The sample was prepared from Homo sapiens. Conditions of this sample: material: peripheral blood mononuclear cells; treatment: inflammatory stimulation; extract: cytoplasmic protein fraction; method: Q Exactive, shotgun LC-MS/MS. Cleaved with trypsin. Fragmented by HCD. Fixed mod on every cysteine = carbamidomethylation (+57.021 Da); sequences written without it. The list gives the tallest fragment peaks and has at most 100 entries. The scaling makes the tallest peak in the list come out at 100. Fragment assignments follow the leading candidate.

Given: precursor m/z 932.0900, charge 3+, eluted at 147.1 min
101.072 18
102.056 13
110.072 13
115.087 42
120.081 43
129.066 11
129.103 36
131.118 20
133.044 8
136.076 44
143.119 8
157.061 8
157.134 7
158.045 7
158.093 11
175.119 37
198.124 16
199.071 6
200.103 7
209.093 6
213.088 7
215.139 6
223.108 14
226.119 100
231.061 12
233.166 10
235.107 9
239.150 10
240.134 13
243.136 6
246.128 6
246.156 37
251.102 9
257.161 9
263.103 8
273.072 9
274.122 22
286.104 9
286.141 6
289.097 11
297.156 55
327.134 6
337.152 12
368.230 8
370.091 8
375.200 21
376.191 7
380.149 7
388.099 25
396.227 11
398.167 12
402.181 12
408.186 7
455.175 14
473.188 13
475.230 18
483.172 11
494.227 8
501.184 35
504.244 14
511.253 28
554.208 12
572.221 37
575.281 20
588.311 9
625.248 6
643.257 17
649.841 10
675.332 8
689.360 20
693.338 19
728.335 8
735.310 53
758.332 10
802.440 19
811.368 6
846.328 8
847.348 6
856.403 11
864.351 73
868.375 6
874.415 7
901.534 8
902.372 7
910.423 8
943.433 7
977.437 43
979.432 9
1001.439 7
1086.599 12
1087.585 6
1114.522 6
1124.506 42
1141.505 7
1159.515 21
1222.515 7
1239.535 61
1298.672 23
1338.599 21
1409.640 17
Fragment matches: 864.351 = y(7); 1239.535 = y(10); 297.156 = int. PQA; 735.310 = y(6); 136.076 = immonium Y; 977.437 = y(8); 120.081 = immonium F; 1124.506 = y(9); 246.156 = y(2); 175.119 = y(1); 511.253 = int. PQAVD; 274.122 = b(2); 1159.515 = b(9); 375.200 = y(3); 1338.599 = y(11); 575.281 = y(5); 693.338 = b(5); 101.072 = immonium Q; 1409.640 = y(12); 504.244 = y(4); 102.056 = immonium E; 402.181 = b(3); 856.403 = b(6); 158.093 = y(1)-NH3; 396.227 = int. PQAV; 675.332 = b(5)-H2O; 133.044 = immonium C(cam); 728.335 = b(12)++; 1222.515 = y(10)-NH3; 943.433 = b(7); 1141.505 = b(9)-H2O; 376.191 = int. DFL; 246.128 = a(2); 286.141 = int. AVD
Sequence: LCQKYYSSEPQAVDFLECAEEAR at M+1
How sure: fairly confident
Formula: C120H181N31O42S2
Calculated mass: 2792.2422 Da
Bonds covered: 18 of 22
Source protein: Plasminogen activator inhibitor 2 (SERPINB2, P05120)
Taxon: Homo sapiens
Precursor neutral mass: 2793.248 Da (M+1 peak)
Residues the ladder does not order: L1-C2, K4-Y5, S8-E9, P10-Q11